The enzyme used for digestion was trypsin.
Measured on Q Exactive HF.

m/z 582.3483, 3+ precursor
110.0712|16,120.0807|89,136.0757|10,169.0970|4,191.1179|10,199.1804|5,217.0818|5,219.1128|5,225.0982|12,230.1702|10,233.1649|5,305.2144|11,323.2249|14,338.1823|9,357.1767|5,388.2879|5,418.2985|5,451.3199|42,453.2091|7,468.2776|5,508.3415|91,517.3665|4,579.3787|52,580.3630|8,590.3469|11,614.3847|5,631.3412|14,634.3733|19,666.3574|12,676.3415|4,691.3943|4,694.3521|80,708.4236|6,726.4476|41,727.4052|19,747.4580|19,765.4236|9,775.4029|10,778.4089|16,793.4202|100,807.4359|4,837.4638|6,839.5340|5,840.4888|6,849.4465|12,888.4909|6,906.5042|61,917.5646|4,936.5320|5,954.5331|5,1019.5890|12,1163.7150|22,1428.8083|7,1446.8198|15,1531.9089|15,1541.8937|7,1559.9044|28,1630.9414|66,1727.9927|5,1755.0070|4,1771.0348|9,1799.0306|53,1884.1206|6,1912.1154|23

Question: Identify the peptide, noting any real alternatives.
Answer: SHIDQLVLIFAGK[TMTpro]
Conf.: 99%

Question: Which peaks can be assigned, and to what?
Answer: imm(H) (110.0712) | imm(F) (120.0807) | internal FA-CO (191.1179) | internal FA (219.1128) | b2 (225.0982) | tag ion (305.2144) | b3 (338.1823) | internal IDQ (357.1767) | y1 (451.3199) | b4 (453.2091) | y2 (508.3415) | y3 (579.3787) | a6 (666.3574) | b6-H2O (676.3415) | b6 (694.3521) | y4 (726.4476) | a7 (765.4236) | b7-H2O (775.4029) | b7 (793.4202) | y5 (839.5340) | b8-H2O (888.4909) | b8 (906.5042) | b9 (1019.5890)

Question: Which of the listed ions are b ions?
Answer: b2, b3, b4, b6, b7, b8 and b9.